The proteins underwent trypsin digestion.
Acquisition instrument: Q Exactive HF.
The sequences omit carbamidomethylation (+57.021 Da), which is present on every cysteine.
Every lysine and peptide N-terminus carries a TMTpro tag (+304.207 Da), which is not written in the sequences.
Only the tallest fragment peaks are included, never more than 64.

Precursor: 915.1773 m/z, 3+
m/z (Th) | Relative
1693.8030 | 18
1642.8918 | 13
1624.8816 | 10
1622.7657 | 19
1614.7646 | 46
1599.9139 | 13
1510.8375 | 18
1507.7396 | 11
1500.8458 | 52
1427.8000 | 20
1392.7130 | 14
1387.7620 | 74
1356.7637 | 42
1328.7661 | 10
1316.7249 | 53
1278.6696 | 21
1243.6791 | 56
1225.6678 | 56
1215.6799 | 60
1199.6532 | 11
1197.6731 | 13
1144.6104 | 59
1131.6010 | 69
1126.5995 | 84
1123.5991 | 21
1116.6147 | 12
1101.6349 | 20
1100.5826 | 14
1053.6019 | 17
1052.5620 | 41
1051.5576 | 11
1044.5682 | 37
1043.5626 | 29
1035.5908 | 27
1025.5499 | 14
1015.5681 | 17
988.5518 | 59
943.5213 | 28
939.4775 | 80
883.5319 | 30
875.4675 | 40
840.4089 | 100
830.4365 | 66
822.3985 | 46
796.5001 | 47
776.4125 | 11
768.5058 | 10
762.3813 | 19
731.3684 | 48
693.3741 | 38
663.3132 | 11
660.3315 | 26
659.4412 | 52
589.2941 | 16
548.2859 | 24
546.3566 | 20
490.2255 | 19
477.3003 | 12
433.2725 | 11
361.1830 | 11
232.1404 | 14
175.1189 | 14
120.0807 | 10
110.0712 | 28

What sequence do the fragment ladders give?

Taking the precursor at m/z 915.1773 with its charge of 3+, we get a neutral mass of 2742.510 Da.

The y series goes from the C-terminus, and its starting value is water plus a proton (19.018):
y1 175.1189: +156.1011 = R
y(n) 548.2859: +373.1670 = a stretch of undetermined residues
y(n) 663.3132: +115.0273 = D
y(n) 762.3813: +99.0681 = V
y(n) 875.4675: +113.0862 = L/I
y(n) 988.5518: +113.0843 = L/I
y(n) 1101.6349: +113.0831 = L/I
y(n) 1215.6799: +114.0450 = N
y(n) 1316.7249: +101.0450 = T
y(n) 1387.7620: +71.0371 = A
y(n) 1500.8458: +113.0838 = L/I
y(n) 1599.9139: +99.0681 = V
MH+ exceeds the last y ion by 1143.60, corresponding to a stretch of undetermined residues

b ions: N-terminus first, starting mass one proton (1.007):
b1 433.2725: +432.2652 = Q with the terminal +304.21
b2 546.3566: +113.0841 = L/I
b3 659.4412: +113.0846 = L/I
b4 796.5001: +137.0589 = H
b5 883.5319: +87.0318 = S
b6 1043.5626: +160.0307 = C(+57.02)
b7 1144.6104: +101.0478 = T
b8 1243.6791: +99.0687 = V
b9 1356.7637: +113.0846 = L/I
b10 1427.8000: +71.0363 = A
b12 1642.8918: +215.0918 = a gap, perhaps N + T, or Q + S

Putting the steps together: QLLHSCTVLATNLLLVD{373.1670}R. This is not a full sequence. L is written for L/I.

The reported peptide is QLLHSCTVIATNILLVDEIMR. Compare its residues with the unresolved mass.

373.1670 = EIM (calculated 373.167)
The whole peptide comes to 2742.510 Da, against 2742.510 measured.

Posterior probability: 0.99
Ion assignments:
  110.0712 immonium H
  175.1189 y1
  433.2725 b1
  546.3566 b2
  548.2859 y4
  659.4412 b3
  663.3132 y5
  762.3813 y6
  768.5058 a4
  796.5001 b4
  875.4675 y7
  883.5319 b5
  988.5518 y8
  1015.5681 a6
  1025.5499 b6-H2O
  1043.5626 b6
  1044.5682 b6 13C
  1101.6349 y9
  1116.6147 a7
  1126.5995 b7-H2O
  1144.6104 b7
  1197.6731 y10-H2O
  1215.6799 y10
  1225.6678 b8-H2O
  1243.6791 b8
  1316.7249 y11
  1328.7661 a9
  1356.7637 b9
  1387.7620 y12
  1427.8000 b10
  1500.8458 y13
  1510.8375 b11-H2O
  1599.9139 y14
  1624.8816 b12-H2O
  1642.8918 b12